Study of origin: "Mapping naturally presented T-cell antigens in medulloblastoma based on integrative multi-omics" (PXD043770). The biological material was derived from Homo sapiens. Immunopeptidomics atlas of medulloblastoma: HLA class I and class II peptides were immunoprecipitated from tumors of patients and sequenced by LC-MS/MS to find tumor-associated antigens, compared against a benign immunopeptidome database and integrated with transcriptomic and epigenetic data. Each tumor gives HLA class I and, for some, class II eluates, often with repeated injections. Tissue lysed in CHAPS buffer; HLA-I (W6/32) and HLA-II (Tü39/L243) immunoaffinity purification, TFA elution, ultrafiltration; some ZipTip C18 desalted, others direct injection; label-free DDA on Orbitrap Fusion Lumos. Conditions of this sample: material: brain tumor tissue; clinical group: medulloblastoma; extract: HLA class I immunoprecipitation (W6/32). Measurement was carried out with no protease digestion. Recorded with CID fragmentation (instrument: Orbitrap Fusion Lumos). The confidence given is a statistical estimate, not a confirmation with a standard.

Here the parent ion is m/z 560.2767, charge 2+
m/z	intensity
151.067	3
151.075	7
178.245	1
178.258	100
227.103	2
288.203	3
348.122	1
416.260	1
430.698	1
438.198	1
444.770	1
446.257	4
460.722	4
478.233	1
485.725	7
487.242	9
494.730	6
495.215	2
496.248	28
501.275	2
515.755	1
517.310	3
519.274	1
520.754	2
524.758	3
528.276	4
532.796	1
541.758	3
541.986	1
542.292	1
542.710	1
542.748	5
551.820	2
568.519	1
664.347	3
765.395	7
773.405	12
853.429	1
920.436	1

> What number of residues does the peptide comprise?
Its length is 10 residues.

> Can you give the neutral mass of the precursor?
1118.539 Da. Working: subtract the proton mass 1.00728 from the m/z, then multiply by 2.

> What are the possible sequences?
1. AGPETM(+15.99)TQRL (confident)

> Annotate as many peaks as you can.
[(288.203, "y2"), (416.260, "y3"), (438.198, "b5-H2O"), (485.725, "b9-H2O++"), (487.242, "y8-H2O++"), (494.730, "b9++"), (496.248, "y8++"), (515.755, "y9-H2O++"), (517.310, "y4"), (524.758, "y9++"), (528.276, "precursor-CH4SO++"), (664.347, "y5"), (765.395, "y6")]

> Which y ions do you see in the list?
y2, y3, y4, y5, y6, y8 and y9.

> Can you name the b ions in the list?
b9.

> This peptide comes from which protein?
Adenylate kinase isoenzyme 1 (AK1, P00568), residues 120 to 129.

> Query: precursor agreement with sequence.
Referenced to the computed m/z of 560.2768, the error is -0.1 ppm.